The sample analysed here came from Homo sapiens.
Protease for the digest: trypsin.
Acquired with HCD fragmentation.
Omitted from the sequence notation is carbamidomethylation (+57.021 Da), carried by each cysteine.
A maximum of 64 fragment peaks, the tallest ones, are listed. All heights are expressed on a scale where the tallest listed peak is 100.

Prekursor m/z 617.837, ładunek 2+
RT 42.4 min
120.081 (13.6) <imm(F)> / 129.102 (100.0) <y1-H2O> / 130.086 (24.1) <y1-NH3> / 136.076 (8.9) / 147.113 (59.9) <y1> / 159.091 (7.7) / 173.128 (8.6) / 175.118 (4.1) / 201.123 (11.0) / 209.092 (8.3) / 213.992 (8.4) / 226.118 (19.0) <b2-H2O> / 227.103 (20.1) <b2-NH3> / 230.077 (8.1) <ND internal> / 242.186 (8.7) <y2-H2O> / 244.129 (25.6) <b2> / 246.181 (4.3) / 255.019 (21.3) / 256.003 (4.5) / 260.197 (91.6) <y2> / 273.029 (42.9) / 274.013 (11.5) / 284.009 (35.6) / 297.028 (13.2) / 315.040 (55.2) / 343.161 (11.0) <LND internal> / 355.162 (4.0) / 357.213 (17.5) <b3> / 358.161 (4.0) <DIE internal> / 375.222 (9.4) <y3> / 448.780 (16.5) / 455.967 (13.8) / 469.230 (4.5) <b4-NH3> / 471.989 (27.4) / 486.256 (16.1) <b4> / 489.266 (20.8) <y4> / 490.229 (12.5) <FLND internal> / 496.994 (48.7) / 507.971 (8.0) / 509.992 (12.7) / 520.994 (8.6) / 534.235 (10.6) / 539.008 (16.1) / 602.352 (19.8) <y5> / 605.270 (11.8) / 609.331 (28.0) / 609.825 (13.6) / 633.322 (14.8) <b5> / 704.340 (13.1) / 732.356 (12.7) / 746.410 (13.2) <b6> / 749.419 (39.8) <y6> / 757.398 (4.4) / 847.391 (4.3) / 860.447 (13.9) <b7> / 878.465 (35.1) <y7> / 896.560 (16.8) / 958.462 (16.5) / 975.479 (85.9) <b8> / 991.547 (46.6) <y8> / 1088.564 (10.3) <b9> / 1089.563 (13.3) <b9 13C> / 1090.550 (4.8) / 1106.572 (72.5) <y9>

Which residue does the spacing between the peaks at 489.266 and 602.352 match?
Taking the difference yields 113.086, in agreement with leucine or isoleucine (L/I), residue mass 113.084.

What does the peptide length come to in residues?
A total of 10 residues.

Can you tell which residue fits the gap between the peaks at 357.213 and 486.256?
The spacing of 129.043 matches glutamate (E), whose residue mass is 129.043.

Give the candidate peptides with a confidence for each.
- KDIEFLNDIK (prob. 99%)

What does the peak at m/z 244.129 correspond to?
The ion b2 gives the peak at m/z 244.129; it corresponds to the first 2 residues (KD), charge 1+.

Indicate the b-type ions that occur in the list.
b2, b3, b4, b5, b6, b7, b8 and b9.

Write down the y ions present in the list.
y1, y2, y3, y4, y5, y6, y7, y8 and y9.